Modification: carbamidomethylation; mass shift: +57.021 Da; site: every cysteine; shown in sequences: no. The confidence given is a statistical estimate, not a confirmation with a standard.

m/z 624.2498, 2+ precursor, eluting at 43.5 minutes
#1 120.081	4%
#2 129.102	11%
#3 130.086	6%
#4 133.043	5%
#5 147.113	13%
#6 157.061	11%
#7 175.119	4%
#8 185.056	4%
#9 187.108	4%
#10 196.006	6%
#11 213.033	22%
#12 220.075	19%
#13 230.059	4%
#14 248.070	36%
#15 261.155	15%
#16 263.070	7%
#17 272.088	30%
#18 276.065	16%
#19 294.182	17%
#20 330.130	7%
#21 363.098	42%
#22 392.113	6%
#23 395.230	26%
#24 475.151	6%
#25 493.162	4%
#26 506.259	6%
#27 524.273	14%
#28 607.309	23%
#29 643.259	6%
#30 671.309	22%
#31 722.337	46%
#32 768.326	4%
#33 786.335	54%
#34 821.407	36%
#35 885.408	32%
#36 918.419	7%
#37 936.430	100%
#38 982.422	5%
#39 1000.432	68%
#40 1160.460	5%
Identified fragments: 120.081 = imm(F) | 129.102 = y(1)-H2O | 130.086 = y(1)-NH3 | 133.043 = imm(C(cam)) | 147.113 = y(1) | 220.075 = a(2) | 230.059 = b(2)-H2O | 248.070 = b(2) | 263.070 = internal DM(+15.99) | 276.065 = internal CD | 294.182 = y(2) | 330.130 = internal DVD | 363.098 = b(3) | 392.113 = internal DM(+15.99)E | 395.230 = y(3) | 493.162 = internal DM(+15.99)ET | 506.259 = y(4)-H2O | 524.273 = y(4) | 607.309 = y(5)-CH4SO | 671.309 = y(5) | 722.337 = y(6)-CH4SO | 768.326 = y(6)-H2O | 786.335 = y(6) | 821.407 = y(7)-CH4SO | 885.408 = y(7) | 936.430 = y(8)-CH4SO | 982.422 = y(8)-H2O | 1000.432 = y(8) | 1160.460 = y(9)
Proposed sequence: SCDVDM(+15.99)ETFK (confident)
Molecular formula: C50H78N12O21S2
Theoretical neutral mass: 1246.4846 Da
Residues whose order the peaks leave open: none

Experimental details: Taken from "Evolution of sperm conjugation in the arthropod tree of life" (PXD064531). The sample: organism: Cuerna striata; material: spermatostyles (pooled from several males); extract: SDS-PAGE gel slice, in-gel tryptic digest; fraction: gel slice 3. enzyme=trypsin. Data were collected on Orbitrap Fusion Lumos.